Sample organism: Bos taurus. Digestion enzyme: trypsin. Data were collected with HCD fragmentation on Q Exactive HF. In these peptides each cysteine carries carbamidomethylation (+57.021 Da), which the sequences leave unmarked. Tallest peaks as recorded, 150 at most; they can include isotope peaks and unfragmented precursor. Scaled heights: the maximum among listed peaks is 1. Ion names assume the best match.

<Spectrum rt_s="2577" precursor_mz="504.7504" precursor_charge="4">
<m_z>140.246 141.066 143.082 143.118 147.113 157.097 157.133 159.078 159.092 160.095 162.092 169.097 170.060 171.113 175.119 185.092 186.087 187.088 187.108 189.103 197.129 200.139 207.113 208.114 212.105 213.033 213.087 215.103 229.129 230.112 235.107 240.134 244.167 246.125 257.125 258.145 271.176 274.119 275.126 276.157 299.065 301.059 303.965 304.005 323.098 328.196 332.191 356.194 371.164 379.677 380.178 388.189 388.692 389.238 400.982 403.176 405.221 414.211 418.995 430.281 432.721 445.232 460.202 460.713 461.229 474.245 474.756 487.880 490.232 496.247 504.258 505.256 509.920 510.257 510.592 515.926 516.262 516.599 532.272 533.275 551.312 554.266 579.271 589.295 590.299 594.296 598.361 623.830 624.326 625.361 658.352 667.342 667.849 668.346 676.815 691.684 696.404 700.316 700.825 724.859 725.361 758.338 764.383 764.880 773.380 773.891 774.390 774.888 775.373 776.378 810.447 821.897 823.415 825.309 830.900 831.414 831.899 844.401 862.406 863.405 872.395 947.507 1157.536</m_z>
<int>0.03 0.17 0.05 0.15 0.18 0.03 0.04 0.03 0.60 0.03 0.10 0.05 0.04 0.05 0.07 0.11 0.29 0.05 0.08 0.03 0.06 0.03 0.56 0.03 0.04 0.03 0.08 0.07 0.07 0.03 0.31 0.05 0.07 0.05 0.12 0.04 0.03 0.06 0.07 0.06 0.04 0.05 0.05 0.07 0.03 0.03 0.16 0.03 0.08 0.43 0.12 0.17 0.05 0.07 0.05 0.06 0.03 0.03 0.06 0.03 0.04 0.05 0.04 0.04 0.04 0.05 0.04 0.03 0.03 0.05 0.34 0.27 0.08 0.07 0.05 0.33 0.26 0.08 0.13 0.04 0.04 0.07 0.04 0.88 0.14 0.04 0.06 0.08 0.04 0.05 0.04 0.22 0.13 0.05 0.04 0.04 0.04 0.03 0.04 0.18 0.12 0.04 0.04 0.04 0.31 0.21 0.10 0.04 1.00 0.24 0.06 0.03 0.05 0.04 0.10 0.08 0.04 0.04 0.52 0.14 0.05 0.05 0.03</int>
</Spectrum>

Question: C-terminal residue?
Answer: Lysine [K].

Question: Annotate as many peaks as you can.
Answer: 147.11 y(1)+ +K, 276.16 y(2)+ +E, 389.24 y(3)+ +L, 625.36 y(5)+ +HV, 696.40 y(6)+ +A, 810.45 y(7)+ +N, 947.51 y(8)+ +H, 623.83 y(11)++ +GLE, 667.34 y(12)++ +S, 445.23 y(12)+++, 724.86 y(13)++ +D, 773.38 y(14)++ +P, 515.93 y(14)+++, 830.90 y(15)++ +D, 554.27 y(15)+++, 186.09 b(3)+ +GGA, 257.13 b(4)+ +A, 356.19 b(5)+ +V, 258.15 y(2)-H2O+, 764.38 y(14)-H2O++, 764.88 y(14)-NH3++, 821.90 y(15)-H2O++, 862.41 b(18)-NH3++, 229.13 a(4)+, 328.20 a(5)+, 460.20 HNAH internal, 187.09 b(3)+ isotope, 516.26 y(14)+++ isotope, 516.60 y(14)+++ 2nd isotope, 667.85 y(12)++ isotope, 668.35 y(12)++ 2nd isotope, 725.36 y(13)++ isotope

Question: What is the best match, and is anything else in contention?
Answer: GGAAVDPDSGLEHNAHVLEK (confident, 99%)

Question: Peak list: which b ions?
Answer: b3, b4 and b5.

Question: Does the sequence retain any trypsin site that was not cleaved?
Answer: Count: 0.

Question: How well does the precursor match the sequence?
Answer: By calculation the m/z is 504.7500, which means an error of +0.8 ppm.